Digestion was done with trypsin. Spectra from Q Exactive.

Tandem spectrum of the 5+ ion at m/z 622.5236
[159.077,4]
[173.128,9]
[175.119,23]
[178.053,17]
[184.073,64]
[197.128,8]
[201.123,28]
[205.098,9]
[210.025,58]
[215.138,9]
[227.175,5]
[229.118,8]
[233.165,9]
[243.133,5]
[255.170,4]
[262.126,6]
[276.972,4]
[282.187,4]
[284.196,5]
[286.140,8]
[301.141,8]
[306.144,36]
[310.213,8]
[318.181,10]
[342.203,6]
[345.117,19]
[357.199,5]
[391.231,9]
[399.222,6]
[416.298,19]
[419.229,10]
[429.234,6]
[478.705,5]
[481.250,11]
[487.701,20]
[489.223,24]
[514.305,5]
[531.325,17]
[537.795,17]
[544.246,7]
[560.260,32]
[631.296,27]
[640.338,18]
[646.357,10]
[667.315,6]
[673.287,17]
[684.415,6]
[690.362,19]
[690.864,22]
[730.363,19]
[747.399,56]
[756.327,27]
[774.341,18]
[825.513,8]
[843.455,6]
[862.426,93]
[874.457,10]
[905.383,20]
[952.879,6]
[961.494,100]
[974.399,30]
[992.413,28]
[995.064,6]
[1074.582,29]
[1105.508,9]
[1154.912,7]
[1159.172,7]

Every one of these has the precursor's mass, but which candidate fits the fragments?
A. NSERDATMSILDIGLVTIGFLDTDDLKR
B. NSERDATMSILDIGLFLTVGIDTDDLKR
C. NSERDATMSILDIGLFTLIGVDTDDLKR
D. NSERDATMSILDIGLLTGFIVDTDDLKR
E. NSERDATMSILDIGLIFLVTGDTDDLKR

D, which is NSERDATMSILDIGLLTGFIVDTDDLKR.

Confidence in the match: 99%
Assigned peaks:
159.077 internal TG
173.128 internal SI-CO
175.119 y1
184.073 b2-H2O
197.128 internal LT-H2O
201.123 internal SI
205.098 internal GF
215.138 internal LT
227.175 internal IL
229.118 internal LD
284.196 internal IGL
286.140 internal DIG
306.144 internal TGF
318.181 internal GFI
342.203 internal ILD
399.222 internal LDIG
416.298 y3
419.229 internal LTGF
429.234 internal SILD
481.250 y8^2
487.701 b9-H2O^2
514.305 y4-NH3
531.325 y4
537.795 y9^2
544.246 b10-H2O^2
646.357 y5
667.315 b12^2
673.287 b6
690.362 y12^2
690.864 y12^2 iso1
730.363 y6-NH3
747.399 y6
756.327 b7-H2O
774.341 b7
862.426 y7
905.383 b8
961.494 y8
974.399 b9-H2O
992.413 b9
1074.582 y9
1105.508 b10